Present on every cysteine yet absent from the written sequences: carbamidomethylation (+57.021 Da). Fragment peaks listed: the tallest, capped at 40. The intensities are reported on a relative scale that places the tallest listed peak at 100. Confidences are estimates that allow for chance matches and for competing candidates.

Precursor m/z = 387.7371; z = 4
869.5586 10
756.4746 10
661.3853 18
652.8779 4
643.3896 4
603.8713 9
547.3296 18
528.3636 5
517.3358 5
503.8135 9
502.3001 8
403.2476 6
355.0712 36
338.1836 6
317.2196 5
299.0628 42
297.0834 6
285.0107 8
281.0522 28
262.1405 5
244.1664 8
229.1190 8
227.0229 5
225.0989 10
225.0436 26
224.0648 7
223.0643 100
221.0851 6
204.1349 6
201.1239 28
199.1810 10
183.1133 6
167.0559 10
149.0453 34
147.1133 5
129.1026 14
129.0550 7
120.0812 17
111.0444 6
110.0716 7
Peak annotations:
ion	m/z
imm H	110.0716
y1-H2O	129.1026
y1	147.1133
a2	199.1810
y2	244.1664
LSH internal	338.1836
y8(2+)	503.8135
y4	528.3636
y9(2+)	547.3296
y10(2+)	603.8713
y5	643.3896
y11(2+)	661.3853
y6	756.4746
y7	869.5586
Match: ILDLSHLLDRKPK [firm]
Modifications: none | Monoisotopic mass: 1546.9195 Da | Explained intensity: 24% | Bonds covered: 10 of 12 | Precursor neutral mass: 1546.919 Da

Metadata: Proteins extracted from anaerobic cultures, FASP trypsin digestion (30 kDa filters), desalted; 1 µg peptides on XSelect CSH C18 nanoLC, 90 min gradient, Orbitrap Fusion DDA, HCD MS2 at 30,000 resolution, 5 m/z isolation window. Sample details: organism: mouse cecal microbiota; treatment: 100% U-13C glucose labelling; medium: deoxygenated M9 medium with 0.3 g/L sodium thioglycolate; setting: anaerobic incubation. Protease for the digest: trypsin. Fragment spectra were generated by HCD and measured on Orbitrap Fusion Lumos.